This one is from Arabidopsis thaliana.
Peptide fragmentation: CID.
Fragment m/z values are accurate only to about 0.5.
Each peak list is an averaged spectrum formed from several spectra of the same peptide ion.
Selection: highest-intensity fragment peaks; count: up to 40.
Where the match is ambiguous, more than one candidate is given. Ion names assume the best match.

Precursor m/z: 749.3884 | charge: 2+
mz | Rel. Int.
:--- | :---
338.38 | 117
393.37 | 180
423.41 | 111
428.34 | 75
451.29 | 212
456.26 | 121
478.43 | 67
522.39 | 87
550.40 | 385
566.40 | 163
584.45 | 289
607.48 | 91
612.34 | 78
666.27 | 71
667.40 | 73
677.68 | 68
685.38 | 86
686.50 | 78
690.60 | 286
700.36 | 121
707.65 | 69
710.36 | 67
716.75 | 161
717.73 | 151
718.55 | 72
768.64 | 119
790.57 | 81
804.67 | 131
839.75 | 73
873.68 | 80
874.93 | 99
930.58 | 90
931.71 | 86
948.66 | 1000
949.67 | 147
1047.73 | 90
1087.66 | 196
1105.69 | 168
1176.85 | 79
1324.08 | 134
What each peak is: 393.37 [y3 +AFR], 690.60 [y6 +PTV], 804.67 [y7 +N], 948.66 [y9 +GS], 1047.73 [y10 +V], 338.38 [b3 +Q(-17.03)PE], 451.29 [b4 +L], 550.40 [b5 +V], 607.48 [b6 +G], 1105.69 [b11], 1176.85 [b12 +A], 873.68 [y8-H2O], 930.58 [y9-H2O], 790.57 [b8-H2O], 1087.66 [b11-H2O], 423.41 [a4], 522.39 [a5], 949.67 [y9 iso1]
Potential peptides:
1) Q(-17.03)PELVGSNPTVAFR 99%
Modified residues: cyclisation to pyroglutamate on Q1
Molecular formula: C67H104N18O21
Explained intensity: 60%
Species: Arabidopsis thaliana